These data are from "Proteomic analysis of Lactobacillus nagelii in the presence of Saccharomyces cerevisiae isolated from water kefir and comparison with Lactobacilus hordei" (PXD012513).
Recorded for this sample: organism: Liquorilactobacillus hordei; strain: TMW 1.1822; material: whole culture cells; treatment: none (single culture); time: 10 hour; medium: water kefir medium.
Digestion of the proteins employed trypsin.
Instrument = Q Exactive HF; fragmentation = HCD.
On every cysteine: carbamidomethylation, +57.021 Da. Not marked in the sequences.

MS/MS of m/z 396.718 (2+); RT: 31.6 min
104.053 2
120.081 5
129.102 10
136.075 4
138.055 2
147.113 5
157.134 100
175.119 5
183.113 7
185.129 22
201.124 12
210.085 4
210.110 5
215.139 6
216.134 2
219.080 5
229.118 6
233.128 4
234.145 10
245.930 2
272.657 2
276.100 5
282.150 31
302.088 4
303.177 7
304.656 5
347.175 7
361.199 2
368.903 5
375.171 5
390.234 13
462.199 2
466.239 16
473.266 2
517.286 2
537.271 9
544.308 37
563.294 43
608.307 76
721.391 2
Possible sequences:
1. AIAM(+15.99)GVSK	almost certain, 99%
Modified residues: oxidation on M4; Chemical formula: C33H61N9O11S; Explained intensity: 64%; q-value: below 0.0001; Protein: Fructose-1,6-bisphosphate aldolase, class II (BSQ49_08535, A0A3Q8CKL4); Protein positions: 220-227
Peak identities:
104.053	immonium M
129.102	y1-H2O
147.113	y1
157.134	a2
185.129	b2
216.134	y2-H2O
219.080	int(AM(+15.99))
234.145	y2
272.657	y6-CH4SO++
276.100	int(AM(+15.99)G)
304.656	y6++
361.199	y7++
375.171	int(AM(+15.99)GV)
390.234	y4
537.271	y5
544.308	y6-CH4SO
608.307	y6
721.391	y7